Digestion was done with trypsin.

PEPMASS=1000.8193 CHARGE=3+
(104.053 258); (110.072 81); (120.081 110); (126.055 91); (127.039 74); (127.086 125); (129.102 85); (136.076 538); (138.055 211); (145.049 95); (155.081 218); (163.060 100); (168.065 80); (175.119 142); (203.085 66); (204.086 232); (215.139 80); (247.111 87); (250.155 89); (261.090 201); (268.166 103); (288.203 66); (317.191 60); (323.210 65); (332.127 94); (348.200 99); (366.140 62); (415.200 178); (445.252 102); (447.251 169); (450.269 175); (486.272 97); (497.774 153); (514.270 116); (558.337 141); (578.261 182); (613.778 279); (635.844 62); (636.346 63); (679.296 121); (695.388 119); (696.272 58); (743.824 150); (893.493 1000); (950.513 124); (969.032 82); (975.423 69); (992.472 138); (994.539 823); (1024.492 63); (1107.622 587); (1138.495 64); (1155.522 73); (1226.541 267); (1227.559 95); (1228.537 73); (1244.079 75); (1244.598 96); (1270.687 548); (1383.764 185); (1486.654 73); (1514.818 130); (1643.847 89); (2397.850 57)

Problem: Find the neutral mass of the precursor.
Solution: 2999.436 Da, from (m/z − 1.00728) × 3.

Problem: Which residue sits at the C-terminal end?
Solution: R, arginine.

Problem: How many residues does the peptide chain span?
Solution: The peptide has 26 residues.

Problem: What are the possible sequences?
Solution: GPIM(+15.99)VNSNYYAMEMLYITPTHIQAAR, 99%

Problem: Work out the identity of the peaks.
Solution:
104.05,imm. M
110.07,imm. H
127.09,a2
136.08,imm. Y
155.08,b2
175.12,y1
203.09,internal-AM
215.14,internal-IT
247.11,internal-M(+15.99)V
250.16,b3-H2O
261.09,internal-ME
268.17,b3
317.19,y3
332.13,internal-AME
348.20,y6^2+
415.20,b4
445.25,y4
447.25,y8^2+
450.27,b5-CH4SO
486.27,a5
497.77,y9^2+
514.27,b5
558.34,y5
635.84,y11^2+
636.35,y11^2+ isotope
695.39,y6
893.49,y8
975.42,b9-NH3
994.54,y9
1107.62,y10
1138.50,b10-NH3
1155.52,b10
1226.54,b11
1244.08,y21^2+
1270.69,y11
1383.76,y12
1486.65,b13
1514.82,y13
1643.85,y14

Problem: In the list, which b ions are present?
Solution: b2, b3, b4, b5, b10, b11 and b13.